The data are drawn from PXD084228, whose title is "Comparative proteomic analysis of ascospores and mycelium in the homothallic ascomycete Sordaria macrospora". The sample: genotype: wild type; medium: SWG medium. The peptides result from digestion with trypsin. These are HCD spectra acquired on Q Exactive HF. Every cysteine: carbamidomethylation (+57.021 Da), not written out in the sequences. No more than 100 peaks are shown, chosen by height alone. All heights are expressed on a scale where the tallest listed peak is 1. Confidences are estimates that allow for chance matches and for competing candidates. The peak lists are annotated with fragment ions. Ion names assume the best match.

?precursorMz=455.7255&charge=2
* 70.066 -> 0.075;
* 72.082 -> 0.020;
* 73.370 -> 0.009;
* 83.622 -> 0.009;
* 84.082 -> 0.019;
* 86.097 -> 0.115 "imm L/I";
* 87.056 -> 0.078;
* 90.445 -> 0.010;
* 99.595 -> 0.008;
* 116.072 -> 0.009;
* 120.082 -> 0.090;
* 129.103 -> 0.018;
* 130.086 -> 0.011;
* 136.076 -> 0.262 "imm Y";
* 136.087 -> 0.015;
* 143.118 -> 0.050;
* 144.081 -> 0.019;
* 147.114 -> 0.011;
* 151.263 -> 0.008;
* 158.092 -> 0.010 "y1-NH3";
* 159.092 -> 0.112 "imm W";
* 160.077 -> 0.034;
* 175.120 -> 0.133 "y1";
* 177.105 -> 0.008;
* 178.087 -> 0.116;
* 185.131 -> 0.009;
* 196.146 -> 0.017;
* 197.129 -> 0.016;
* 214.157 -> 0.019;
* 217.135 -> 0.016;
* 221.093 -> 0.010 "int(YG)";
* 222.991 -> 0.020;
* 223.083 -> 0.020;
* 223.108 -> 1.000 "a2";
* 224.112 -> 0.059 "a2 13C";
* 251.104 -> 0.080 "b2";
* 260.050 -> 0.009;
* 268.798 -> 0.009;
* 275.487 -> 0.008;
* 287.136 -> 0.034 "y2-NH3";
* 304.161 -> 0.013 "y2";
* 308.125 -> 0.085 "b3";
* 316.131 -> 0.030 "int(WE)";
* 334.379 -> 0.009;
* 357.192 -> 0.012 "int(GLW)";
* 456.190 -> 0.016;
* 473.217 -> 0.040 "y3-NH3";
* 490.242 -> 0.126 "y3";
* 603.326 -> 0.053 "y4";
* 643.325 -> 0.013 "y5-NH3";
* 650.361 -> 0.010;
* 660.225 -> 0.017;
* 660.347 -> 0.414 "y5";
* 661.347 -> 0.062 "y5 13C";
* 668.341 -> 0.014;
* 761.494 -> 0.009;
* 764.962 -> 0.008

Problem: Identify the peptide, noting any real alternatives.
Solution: SYGLWER [very strong, 99%]

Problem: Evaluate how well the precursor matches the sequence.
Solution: Error +2.2 ppm vs. calculated m/z 455.7245.

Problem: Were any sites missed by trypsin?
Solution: Missed sites: 0.

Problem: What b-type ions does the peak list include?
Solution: b2 and b3.

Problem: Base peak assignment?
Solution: The peak at m/z 223.108 is assigned to a2, which represents the first 2 residues (SY), charge 1+, minus CO.